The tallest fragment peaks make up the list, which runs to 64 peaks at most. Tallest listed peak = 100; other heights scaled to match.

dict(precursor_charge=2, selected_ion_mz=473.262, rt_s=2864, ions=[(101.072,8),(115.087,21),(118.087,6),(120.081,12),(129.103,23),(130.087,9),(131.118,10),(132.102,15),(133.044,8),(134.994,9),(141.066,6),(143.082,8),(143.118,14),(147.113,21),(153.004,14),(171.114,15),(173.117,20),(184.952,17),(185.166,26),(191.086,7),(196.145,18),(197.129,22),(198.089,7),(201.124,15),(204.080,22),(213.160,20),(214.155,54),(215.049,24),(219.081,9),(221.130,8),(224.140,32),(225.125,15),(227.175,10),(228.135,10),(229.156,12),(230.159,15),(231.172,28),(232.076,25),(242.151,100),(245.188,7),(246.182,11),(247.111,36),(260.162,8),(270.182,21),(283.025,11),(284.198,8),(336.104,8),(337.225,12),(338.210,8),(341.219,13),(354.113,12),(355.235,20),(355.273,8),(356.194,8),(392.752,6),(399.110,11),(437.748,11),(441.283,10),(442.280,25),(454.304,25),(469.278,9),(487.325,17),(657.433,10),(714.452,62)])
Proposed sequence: AC(+57.02)GGIGALVK
Match confidence: almost certain
Modifications: carbamidomethylation on C2
Molecular formula: C40H72N12O12S
Monoisotopic mass: 944.5113 Da
Share of listed intensity explained: 21%
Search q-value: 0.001
Precursor neutral mass: 944.509 Da
Residues whose order the peaks leave open: G4-I5, G6-L8
Ion assignments:
y1-H2O	129.10
y1-NH3	130.09
C(cam) immonium	133.04
y1	147.11
a2	204.08
y2-NH3	229.16
b2	232.08
y2	246.18
y9 2+	437.75
y5	487.33
y7	657.43
y8	714.45

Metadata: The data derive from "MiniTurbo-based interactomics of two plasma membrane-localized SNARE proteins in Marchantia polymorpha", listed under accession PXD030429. Organism of origin: Marchantia polymorpha. Enzyme used for proteolysis: trypsin. Spectra were recorded on Q Exactive using HCD fragmentation.